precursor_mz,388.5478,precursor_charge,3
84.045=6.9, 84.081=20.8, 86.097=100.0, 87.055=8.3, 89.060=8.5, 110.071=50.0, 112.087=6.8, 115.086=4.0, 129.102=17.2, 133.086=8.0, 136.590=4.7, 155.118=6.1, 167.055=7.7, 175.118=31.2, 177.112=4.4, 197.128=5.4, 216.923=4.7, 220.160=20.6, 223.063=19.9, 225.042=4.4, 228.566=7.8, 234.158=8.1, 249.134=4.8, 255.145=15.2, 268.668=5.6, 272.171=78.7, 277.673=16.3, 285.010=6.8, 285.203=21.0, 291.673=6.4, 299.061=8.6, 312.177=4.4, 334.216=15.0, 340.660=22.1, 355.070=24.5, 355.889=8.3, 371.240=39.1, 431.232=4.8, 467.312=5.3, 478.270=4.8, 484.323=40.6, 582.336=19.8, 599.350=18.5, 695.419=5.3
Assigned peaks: 175.118 (y1), 272.171 (y2), 136.590 (y2(2+)), 371.240 (y3), 484.323 (y4), 599.350 (y5), 285.203 (b2), 340.660 (b5(2+)), 255.145 (y2-NH3), 467.312 (b4-H3PO4), 234.158 (b4-H3PO4(2+)), 582.336 (b5-H3PO4), 291.673 (b5-H3PO4(2+)), 695.419 (b6-H3PO4), 355.889 (p-H3PO4(3+)), 197.128 (int. VP), 84.081 (immonium K-NH3), 86.097 (immonium L/I), 112.087 (immonium R-NH3)
Suggested sequence: RKS[Phospho]LDLVPR (0.99)
Mods: phosphorylation on S3
Calculated monoisotopic mass: 1162.6224 Da
Error: -0.7 ppm
Matched intensity: 63%
Bond coverage: 6 of 8
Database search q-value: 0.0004
Protein: Moesin/ezrin/radixin homolog 1 (frm-3, O17905)
Location: 863-871
Species: Caenorhabditis elegans
Neutral mass: 1162.622 Da
Residues whose order the peaks leave open: R1-K2, S3-L4

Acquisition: Species sampled: Caenorhabditis elegans. The study asks how C. elegans encodes a learned salt concentration, and seeks neuronal targets of the kinase PKC-1. Neuron-specific proteins were biotinylated by pan-neuronal TurboID and enriched with streptavidin. Total and phosphopeptide profiles were then compared between pkc-1 loss-of-function mutants and worms expressing gain-of-function pkc-1 pan-neuronally, in triplicate. Experimental condition: material: whole animals, neuronal proteins labelled by TurboID; genotype: pan-neuronal pkc-1(A160E) gain of function; pan-neuronal TurboID; time: young adult; extract: streptavidin-enriched proteins, phosphopeptides. Digest: trypsin. The spectra come from Q Exactive HF, and fragmentation was by HCD.